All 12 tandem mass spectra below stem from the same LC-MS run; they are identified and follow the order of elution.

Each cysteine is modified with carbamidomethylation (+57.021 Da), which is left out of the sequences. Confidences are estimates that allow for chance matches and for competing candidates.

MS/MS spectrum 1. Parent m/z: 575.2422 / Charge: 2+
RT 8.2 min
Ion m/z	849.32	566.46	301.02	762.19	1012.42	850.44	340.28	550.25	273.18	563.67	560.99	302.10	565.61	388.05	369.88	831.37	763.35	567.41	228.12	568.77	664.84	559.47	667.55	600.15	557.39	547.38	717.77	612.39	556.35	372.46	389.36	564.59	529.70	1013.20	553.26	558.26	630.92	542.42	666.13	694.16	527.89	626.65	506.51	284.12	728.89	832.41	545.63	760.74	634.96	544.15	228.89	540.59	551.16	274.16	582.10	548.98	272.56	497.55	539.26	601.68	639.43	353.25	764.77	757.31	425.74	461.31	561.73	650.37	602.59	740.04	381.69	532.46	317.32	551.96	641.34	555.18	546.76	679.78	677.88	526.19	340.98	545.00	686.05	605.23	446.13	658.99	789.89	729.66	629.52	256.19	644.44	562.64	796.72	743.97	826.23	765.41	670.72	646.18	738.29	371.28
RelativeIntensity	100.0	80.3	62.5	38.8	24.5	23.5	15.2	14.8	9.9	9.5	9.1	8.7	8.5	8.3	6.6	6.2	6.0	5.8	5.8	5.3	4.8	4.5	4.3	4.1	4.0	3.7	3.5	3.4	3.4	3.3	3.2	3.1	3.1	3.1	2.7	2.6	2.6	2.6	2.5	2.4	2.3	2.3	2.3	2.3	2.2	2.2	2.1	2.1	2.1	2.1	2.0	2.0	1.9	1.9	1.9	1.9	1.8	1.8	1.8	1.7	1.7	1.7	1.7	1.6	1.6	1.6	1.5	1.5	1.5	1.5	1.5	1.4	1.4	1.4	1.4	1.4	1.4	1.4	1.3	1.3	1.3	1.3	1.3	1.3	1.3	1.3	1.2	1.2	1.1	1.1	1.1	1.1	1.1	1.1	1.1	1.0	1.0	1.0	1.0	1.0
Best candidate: HYSPDTNCR
Confidence: 0.99
Protein's organism: Akkermansia muciniphila
Neutral mass: 1148.470 Da
Order taken from the database: P4-D5, T6-R9
Peaks accounted for:
* 273.18 = a2
* 301.02 = b2
* 388.05 = b3
* 550.25 = y4
* 551.16 = y4 isotope
* 566.46 = precursor-H2O^2
* 600.15 = b5
* 762.19 = y6
* 763.35 = y6 isotope
* 849.32 = y7
* 850.44 = y7 isotope
* 1012.42 = y8

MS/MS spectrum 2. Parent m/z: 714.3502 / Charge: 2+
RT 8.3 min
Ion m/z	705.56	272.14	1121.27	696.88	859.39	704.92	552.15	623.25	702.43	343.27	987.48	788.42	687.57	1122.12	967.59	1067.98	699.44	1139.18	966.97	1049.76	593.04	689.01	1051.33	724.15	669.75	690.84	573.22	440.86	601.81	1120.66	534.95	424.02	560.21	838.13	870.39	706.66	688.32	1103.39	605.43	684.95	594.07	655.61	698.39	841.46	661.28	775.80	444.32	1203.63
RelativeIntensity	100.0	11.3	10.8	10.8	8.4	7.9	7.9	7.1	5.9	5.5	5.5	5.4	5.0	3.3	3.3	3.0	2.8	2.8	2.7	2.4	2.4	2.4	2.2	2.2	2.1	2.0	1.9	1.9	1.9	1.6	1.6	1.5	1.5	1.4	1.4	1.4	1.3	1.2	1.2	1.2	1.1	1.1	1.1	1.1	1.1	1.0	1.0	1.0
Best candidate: QPSQQATNETAPR
Confidence: 0.99
Protein's organism: Akkermansia muciniphila
Neutral mass: 1426.686 Da
Order taken from the database: Q1-Q4, T7-T10, P12-R13
Peaks accounted for:
* 272.14 = y2
* 343.27 = y3
* 552.15 = b5-NH3
* 623.25 = b6-NH3
* 705.56 = precursor-H2O^2
* 788.42 = y7
* 859.39 = y8
* 987.48 = y9

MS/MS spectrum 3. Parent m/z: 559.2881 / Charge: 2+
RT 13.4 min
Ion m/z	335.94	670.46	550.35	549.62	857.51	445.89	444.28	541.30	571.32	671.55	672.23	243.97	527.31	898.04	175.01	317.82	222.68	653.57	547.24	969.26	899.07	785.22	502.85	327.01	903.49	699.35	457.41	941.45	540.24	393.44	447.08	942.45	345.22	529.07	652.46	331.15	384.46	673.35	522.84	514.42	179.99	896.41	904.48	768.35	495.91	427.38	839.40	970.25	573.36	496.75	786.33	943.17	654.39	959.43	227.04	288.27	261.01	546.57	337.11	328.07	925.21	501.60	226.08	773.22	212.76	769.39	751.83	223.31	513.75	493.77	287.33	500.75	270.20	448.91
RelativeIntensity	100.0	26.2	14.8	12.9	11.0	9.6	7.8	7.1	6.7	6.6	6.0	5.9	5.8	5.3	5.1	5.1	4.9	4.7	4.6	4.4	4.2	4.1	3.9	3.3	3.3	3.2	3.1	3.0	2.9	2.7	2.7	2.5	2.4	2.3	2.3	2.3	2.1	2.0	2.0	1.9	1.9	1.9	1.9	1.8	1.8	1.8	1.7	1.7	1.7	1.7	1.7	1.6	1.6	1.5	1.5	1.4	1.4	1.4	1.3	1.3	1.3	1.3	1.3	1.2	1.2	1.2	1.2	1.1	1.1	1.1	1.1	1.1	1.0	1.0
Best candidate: IM(+15.99)GTQPEGIR
Confidence: 0.98
Neutral mass: 1116.562 Da
Order taken from the database: G3-T4, P6-E7, G8-I9
Peaks accounted for:
* 175.01 = y1
* 345.22 = y3
* 502.85 = y9^2
* 547.24 = b5
* 550.35 = precursor-H2O^2
* 571.32 = y5
* 699.35 = y6
* 857.51 = y8

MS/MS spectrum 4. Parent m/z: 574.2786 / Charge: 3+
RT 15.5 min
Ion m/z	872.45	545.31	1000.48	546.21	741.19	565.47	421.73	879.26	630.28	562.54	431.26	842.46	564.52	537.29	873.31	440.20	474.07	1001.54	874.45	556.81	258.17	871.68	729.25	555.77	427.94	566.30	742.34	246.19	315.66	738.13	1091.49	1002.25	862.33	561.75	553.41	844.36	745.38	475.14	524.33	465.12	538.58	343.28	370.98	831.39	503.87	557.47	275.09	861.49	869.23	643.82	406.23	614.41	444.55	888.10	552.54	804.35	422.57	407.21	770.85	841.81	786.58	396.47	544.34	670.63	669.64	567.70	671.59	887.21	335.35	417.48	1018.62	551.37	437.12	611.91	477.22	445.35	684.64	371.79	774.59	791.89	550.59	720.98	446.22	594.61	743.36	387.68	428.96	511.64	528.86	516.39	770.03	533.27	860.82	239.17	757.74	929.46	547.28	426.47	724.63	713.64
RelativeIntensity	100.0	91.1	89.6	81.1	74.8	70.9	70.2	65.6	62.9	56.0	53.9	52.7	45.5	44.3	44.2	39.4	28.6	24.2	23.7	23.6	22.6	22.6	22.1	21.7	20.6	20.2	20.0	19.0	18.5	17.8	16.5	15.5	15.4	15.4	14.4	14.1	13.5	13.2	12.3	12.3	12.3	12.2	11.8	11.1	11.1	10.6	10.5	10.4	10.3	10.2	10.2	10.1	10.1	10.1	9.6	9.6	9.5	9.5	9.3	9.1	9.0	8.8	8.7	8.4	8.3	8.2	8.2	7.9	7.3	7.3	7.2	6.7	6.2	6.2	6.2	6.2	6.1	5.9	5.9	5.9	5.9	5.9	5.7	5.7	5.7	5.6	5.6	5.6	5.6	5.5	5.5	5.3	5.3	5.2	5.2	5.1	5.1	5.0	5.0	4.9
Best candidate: QIHVGQESPDPATDAR
Confidence: 0.99
Protein's organism: Akkermansia muciniphila
Neutral mass: 1719.814 Da
Order taken from the database: Q1-E7, A12-D14, A15-R16
Peaks accounted for:
* 246.19 = y2
* 315.66 = y6^2
* 421.73 = y8^2
* 431.26 = b8-H2O^2
* 440.20 = b8^2
* 465.12 = y9^2
* 533.27 = y5
* 537.29 = b10-H2O^2
* 630.28 = y6
* 745.38 = y7
* 842.46 = y8
* 879.26 = b8
* 929.46 = y9
* 1091.49 = b10

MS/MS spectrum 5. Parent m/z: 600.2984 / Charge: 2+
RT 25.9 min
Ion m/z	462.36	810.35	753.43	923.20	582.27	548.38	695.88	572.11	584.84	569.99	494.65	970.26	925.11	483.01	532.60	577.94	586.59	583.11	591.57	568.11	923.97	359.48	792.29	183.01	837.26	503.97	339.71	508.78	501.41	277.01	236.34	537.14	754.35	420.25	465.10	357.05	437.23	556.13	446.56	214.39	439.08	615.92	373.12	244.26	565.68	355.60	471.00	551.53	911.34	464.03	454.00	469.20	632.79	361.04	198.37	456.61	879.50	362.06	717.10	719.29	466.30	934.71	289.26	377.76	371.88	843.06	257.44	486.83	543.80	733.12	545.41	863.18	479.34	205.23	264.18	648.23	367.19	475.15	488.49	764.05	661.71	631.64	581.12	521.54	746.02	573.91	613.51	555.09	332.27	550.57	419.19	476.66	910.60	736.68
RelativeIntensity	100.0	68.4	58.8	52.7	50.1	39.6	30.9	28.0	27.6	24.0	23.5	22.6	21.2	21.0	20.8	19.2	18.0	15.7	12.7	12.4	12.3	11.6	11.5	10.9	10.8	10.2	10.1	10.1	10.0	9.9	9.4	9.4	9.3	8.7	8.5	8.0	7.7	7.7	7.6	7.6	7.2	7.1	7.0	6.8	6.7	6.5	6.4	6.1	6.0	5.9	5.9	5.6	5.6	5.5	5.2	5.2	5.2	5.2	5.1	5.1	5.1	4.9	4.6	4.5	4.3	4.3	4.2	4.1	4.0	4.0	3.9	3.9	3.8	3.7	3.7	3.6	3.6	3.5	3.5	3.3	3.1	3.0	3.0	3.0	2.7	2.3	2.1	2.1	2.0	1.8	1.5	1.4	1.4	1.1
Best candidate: LYLGGPYNM(+15.99)R
Confidence: 0.98
Protein's organism: Akkermansia muciniphila
Neutral mass: 1198.582 Da
Order taken from the database: L1-Y2, P6-R10
Peaks accounted for:
* 277.01 = b2
* 462.36 = y8^2
* 581.12 = y4-H2O
* 695.88 = y5
* 753.43 = y6
* 754.35 = y6 isotope
* 810.35 = y7
* 923.20 = y8

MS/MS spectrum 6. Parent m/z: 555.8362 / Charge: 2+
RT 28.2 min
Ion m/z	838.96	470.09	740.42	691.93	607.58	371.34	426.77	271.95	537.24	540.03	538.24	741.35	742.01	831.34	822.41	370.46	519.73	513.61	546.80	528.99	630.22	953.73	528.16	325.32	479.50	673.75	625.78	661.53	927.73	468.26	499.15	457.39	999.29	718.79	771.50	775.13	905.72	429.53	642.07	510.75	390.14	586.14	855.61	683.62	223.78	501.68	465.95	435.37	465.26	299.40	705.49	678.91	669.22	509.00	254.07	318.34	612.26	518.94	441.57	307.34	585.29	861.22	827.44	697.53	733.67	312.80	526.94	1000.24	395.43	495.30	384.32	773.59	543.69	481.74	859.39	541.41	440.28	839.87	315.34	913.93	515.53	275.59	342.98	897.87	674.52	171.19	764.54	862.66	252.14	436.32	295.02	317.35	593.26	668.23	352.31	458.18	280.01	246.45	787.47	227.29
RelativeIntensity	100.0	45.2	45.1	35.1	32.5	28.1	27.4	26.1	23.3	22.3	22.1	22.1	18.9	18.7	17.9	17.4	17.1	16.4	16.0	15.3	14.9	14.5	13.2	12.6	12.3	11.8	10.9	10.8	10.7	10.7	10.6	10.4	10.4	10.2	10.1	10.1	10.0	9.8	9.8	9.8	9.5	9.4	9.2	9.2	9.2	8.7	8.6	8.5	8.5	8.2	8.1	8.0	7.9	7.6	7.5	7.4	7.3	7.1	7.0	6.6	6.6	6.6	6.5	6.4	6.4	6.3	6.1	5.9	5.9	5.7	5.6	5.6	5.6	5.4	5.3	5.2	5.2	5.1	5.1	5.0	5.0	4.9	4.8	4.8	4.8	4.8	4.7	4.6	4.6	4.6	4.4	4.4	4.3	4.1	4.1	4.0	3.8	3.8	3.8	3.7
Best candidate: GIISQQLVPR
Confidence: 0.90
Protein's organism: Akkermansia muciniphila
Neutral mass: 1109.658 Da
Order taken from the database: G1-I2, Q6-R10
Peaks accounted for:
* 171.19 = b2
* 254.07 = y2-H2O
* 371.34 = y3 or b4
* 499.15 = b5
* 546.80 = precursor-H2O^2
* 612.26 = y5
* 740.42 = y6
* 741.35 = y6 isotope
* 822.41 = b8-NH3
* 827.44 = y7

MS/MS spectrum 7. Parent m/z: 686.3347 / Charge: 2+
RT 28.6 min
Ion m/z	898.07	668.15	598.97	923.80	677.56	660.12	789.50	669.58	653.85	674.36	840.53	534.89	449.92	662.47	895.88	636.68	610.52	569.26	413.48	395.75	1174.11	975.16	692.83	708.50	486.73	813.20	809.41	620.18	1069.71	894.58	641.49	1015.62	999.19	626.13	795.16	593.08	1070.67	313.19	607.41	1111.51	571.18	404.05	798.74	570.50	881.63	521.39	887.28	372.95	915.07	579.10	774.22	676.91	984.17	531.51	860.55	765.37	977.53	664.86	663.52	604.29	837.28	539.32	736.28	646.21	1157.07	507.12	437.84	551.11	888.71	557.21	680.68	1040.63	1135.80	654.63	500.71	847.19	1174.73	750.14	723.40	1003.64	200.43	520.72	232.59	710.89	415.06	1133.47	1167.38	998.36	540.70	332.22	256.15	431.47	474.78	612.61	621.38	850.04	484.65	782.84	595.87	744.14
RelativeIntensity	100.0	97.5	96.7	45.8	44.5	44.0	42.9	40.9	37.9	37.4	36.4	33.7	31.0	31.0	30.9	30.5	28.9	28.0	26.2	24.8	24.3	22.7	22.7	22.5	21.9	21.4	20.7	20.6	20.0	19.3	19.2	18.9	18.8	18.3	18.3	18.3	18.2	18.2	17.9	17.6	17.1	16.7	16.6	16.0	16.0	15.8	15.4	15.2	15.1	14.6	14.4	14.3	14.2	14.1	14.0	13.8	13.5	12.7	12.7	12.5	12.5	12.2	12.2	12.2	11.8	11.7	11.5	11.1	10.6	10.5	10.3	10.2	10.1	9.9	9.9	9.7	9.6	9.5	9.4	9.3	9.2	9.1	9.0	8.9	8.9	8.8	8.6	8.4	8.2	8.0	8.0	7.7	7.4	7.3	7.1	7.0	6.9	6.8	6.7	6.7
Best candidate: LTSFNTEEFAGR
Confidence: 0.90
Protein's organism: Akkermansia muciniphila
Neutral mass: 1370.655 Da
Order taken from the database: L1-F4, E7-F9, A10-R12
Peaks accounted for:
* 431.47 = b4-H2O
* 677.56 = precursor-H2O^2
* 708.50 = y6
* 809.41 = y7
* 923.80 = y8
* 1069.71 = b9

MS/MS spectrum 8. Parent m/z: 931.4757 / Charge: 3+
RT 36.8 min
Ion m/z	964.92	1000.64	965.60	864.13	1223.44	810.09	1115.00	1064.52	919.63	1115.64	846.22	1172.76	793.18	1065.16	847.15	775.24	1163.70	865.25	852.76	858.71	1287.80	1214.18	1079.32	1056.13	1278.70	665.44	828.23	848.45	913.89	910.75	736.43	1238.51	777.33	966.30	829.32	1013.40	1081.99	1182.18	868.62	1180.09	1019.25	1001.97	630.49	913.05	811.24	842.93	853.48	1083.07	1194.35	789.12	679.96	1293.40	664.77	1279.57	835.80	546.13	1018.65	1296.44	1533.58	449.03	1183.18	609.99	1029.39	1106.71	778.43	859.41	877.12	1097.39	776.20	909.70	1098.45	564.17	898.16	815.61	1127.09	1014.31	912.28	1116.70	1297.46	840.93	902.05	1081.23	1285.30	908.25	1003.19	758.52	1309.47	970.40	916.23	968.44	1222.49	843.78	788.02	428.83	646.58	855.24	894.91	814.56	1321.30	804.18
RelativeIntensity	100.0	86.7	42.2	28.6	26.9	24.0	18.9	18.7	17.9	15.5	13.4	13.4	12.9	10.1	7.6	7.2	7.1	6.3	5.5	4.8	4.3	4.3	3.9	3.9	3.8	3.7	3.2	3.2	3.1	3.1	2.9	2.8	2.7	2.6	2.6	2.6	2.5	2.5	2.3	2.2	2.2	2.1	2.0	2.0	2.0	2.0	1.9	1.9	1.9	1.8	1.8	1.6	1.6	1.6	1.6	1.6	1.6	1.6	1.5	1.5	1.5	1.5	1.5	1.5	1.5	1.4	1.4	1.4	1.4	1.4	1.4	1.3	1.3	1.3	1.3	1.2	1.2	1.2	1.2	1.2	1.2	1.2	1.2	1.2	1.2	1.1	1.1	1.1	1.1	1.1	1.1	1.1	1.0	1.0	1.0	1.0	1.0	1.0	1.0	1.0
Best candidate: AFETDTQAPFGGVIVVNRPM(+15.99)TEGLAR
Confidence: 0.95
Protein's organism: Akkermansia muciniphila
Neutral mass: 2791.405 Da
Order taken from the database: A1-F2, Q7-A8, P9-V13, I14-R26
Peaks accounted for:
* 736.43 = y13^2
* 793.18 = y7 or b7
* 810.09 = y23-NH3^3 or y23-H2O^3
* 846.22 = b8-H2O
* 858.71 = y24^3
* 864.13 = b8
* 865.25 = b8 isotope
* 964.92 = y18^2
* 1000.64 = y19^2 or b19^2
* 1064.52 = y20^2
* 1115.00 = y21^2
* 1172.76 = y22^2
* 1180.09 = b22-H2O^2
* 1223.44 = y23^2
* 1287.80 = y24^2

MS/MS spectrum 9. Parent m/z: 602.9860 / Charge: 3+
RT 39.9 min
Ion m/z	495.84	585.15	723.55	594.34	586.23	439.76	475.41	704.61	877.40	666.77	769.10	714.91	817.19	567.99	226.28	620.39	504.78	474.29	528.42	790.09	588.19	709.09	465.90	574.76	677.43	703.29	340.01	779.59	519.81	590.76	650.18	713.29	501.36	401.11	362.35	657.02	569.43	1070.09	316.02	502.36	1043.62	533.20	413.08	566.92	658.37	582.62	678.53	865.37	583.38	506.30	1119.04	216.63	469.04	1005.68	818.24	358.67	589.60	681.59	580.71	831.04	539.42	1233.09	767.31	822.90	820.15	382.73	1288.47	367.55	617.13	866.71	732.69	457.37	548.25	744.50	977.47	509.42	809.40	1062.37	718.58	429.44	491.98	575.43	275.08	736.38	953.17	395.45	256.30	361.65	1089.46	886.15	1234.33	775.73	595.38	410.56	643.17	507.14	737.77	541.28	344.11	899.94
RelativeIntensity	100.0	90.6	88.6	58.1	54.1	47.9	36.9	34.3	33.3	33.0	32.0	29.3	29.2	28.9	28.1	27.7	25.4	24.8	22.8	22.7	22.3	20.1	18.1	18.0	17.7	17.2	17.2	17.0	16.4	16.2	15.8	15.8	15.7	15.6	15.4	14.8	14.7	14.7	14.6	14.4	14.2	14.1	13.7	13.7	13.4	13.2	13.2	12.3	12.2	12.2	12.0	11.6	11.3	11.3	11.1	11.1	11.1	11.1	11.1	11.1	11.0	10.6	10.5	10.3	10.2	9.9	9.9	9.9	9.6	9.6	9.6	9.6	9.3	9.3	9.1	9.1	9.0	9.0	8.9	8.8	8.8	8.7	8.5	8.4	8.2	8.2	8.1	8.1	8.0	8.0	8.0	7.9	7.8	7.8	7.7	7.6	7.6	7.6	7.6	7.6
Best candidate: DHPISPVMLGDAVLSQK
Confidence: 0.98
Protein's organism: Akkermansia muciniphila
Neutral mass: 1805.936 Da
Order taken from the database: D1-M8, G10-V13
Peaks accounted for:
* 275.08 = y2
* 344.11 = y3-H2O
* 362.35 = y3
* 465.90 = y9^2
* 475.41 = y4
* 495.84 = b9^2
* 666.77 = b13^2
* 723.55 = b14^2
* 769.10 = y15-H2O^2
* 831.04 = b16^2
* 877.40 = b8

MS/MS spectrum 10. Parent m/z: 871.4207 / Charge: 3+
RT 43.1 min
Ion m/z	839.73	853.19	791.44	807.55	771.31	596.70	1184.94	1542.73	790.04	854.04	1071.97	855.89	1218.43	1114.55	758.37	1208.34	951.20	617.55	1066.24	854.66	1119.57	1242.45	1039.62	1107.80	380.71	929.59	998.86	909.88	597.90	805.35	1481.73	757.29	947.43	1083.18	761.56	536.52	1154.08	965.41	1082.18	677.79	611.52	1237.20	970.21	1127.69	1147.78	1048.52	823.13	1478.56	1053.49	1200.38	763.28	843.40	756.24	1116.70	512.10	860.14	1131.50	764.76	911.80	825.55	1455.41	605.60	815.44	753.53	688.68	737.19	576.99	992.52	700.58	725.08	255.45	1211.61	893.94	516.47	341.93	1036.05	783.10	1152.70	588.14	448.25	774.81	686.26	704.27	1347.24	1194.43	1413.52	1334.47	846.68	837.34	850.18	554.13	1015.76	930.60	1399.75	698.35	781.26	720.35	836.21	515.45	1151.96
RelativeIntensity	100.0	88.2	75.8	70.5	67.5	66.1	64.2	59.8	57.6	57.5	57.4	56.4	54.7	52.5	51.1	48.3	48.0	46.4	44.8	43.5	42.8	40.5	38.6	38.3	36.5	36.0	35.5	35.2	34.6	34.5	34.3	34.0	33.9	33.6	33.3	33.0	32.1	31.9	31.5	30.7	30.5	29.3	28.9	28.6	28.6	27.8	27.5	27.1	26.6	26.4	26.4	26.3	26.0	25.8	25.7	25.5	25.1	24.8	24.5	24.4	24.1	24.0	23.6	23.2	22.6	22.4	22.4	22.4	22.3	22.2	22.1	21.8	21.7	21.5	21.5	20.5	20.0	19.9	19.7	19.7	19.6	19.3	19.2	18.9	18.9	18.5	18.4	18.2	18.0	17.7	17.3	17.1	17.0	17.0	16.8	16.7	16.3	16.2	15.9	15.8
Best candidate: KMEVSTSTDGATWFPLAATENMPK
Confidence: 0.90
Protein's organism: Akkermansia muciniphila
Neutral mass: 2611.240 Da
Order taken from the database: M2-S7, T8-A11, P15-A17, T19-N21, P23-K24
Peaks accounted for:
* 554.13 = b11^2
* 688.68 = b13-H2O^2
* 753.53 = y13^2
* 763.28 = b7
* 771.31 = b14^2
* 790.04 = y7
* 911.80 = b17^2
* 947.43 = b18^2
* 1053.49 = b20-H2O^2 or y10-H2O
* 1119.57 = b21^2
* 1184.94 = b22^2
* 1200.38 = y11-H2O
* 1208.34 = b12
* 1218.43 = y11
* 1242.45 = y23^2

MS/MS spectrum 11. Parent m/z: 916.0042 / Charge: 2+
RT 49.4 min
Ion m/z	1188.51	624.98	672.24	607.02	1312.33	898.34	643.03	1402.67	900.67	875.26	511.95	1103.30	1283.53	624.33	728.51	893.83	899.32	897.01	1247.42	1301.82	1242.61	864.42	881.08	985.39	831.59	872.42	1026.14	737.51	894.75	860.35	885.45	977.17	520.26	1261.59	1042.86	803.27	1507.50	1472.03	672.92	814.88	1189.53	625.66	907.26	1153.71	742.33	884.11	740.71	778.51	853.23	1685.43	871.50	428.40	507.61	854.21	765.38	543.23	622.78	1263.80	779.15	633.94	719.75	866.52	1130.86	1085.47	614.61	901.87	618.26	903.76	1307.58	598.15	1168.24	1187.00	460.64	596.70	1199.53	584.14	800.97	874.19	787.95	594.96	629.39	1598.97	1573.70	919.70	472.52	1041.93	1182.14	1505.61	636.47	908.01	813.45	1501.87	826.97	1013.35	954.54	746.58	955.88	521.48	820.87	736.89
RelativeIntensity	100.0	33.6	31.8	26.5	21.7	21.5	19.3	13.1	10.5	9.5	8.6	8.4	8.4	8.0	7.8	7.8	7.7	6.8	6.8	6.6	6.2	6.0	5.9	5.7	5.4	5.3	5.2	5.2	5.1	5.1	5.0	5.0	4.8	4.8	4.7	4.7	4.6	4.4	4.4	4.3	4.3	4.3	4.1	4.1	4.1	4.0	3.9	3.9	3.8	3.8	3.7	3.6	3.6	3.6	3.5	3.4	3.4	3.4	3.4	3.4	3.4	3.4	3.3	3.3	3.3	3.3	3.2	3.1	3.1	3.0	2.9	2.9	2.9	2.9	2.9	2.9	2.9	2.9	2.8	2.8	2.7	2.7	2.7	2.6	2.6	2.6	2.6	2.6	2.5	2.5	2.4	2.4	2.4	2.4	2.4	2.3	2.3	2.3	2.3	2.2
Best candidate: DITVTIPDTFPITELR
Confidence: 0.90
Protein's organism: Akkermansia muciniphila
Neutral mass: 1829.994 Da
Order taken from the database: D1-V4, T5-I6, P7-T9, P11-R16
Peaks accounted for:
* 511.95 = b5-H2O
* 624.98 = b6-H2O
* 643.03 = b6
* 728.51 = y6
* 875.26 = y7
* 1085.47 = b10-H2O
* 1103.30 = b10
* 1188.51 = y10
* 1189.53 = y10 isotope
* 1283.53 = y11-H2O
* 1402.67 = y12

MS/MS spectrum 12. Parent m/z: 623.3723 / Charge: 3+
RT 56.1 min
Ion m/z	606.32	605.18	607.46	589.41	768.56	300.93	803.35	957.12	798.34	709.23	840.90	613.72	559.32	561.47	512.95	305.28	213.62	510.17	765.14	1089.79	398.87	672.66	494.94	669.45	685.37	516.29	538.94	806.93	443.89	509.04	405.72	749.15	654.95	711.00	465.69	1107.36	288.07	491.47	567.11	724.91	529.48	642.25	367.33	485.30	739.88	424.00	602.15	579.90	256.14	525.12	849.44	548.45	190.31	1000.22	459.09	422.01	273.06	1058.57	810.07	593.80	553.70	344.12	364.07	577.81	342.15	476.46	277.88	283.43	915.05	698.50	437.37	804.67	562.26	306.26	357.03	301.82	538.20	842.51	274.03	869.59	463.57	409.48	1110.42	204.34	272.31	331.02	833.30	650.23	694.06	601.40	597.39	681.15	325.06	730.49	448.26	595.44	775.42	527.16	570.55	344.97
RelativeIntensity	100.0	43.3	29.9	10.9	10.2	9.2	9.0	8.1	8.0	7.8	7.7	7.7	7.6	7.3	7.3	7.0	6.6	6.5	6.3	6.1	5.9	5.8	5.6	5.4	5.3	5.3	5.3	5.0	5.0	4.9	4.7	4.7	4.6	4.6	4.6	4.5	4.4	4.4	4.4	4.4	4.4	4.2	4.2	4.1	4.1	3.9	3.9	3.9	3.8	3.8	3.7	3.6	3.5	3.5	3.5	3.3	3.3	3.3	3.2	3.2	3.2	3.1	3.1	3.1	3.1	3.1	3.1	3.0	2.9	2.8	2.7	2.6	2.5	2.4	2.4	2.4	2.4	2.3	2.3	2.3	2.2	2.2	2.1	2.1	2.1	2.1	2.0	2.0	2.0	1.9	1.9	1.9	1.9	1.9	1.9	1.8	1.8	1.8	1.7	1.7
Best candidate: VAVNEILFATPAVAAIIR
Confidence: 0.90
Protein's organism: Akkermansia muciniphila
Neutral mass: 1867.095 Da
Order taken from the database: V1-T10, P11-R18
Peaks accounted for:
* 605.18 = b12-H2O^2
* 1058.57 = b10

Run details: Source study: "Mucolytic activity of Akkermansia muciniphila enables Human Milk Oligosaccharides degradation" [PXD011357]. Biological source: Akkermansia muciniphila ATCC BAA-835. Cell pellets lysed in SDS/DTT buffer by sonication; 40 µg protein run on a Bis-Tris gel, each lane cut into 3 slices, in-gel trypsin digestion; nLC-MS/MS on LTQ-Orbitrap XL, MaxQuant label-free quantification. Sample details: strain: Muc T (ATCC BAA-835); material: cells; genotype: wild type; medium: basal medium with 0.5% purified mucin; time: 15 h. The enzyme used for digestion was trypsin. Ion dissociation was performed by CID. Fragments were measured at unit resolution, so match them within 0.5 m/z.